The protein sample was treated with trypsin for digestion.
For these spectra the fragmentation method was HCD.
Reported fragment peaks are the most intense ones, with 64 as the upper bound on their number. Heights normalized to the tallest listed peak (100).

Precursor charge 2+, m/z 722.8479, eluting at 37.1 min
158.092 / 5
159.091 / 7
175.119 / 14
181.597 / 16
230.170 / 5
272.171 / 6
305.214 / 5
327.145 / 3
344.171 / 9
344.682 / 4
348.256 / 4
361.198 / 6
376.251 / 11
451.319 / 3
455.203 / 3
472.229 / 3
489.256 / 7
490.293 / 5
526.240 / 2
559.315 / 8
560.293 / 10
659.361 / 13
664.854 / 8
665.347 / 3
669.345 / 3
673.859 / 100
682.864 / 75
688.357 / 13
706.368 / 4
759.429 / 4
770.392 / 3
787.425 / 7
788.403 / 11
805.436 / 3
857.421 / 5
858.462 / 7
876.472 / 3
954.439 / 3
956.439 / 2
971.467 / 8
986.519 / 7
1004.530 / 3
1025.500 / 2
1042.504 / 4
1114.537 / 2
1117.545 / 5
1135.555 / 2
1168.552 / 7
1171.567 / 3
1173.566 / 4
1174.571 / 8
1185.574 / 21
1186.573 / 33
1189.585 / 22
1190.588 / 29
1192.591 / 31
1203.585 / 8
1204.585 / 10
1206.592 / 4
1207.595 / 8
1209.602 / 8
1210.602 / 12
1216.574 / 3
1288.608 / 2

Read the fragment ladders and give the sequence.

The precursor appears at m/z 722.8479 with charge 2+; its neutral mass is 1443.681 Da.

y series, read from the C-terminus, starting from water plus a proton (19.018):
y1 175.119: +156.101 = R
y2 361.198: +186.079 = W
y3 489.256: +128.058 = Q
y4 560.293: +71.037 = A
y5 659.361: +99.068 = V
y6 788.403: +129.042 = E
From the final y ion to the full peptide (MH+): 656.29 = a gap of unknown composition

Here is the b series, read from the N-terminus and starting from a proton (1.007):
b1 376.251: +375.244 = A with the terminal +304.21
b2 490.293: +114.042 = N
b? 956.439: +466.146 = a gap of unknown composition
What is left from the last b ion to MH+ less water: 470.24 = a gap of unknown composition

b 490.293 plus y 788.403 differs from the neutral mass plus two protons by 167.00 = S(+79.97)

The matched sequence, (tmtpro)-ANS(ph)EVAQWR, has a theoretical mass of 1443.683 Da.

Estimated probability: 0.99
Ion assignments:
158.092 → y(1)-17
159.091 → W immonium
175.119 → y(1)
305.214 → whole tag
344.171 → y(2)-17
348.256 → a(1)
361.198 → y(2)
376.251 → b(1)
472.229 → y(3)-17
489.256 → y(3)
490.293 → b(2)
559.315 → b(3)-98
560.293 → y(4)
659.361 → y(5)
673.859 → parent-98^2
688.357 → b(4)-98
770.392 → y(6)-18
787.425 → b(5)-98
788.403 → y(6)
857.421 → y(7)-98
858.462 → b(6)-98
956.439 → b(6)
971.467 → y(8)-98
986.519 → b(7)-98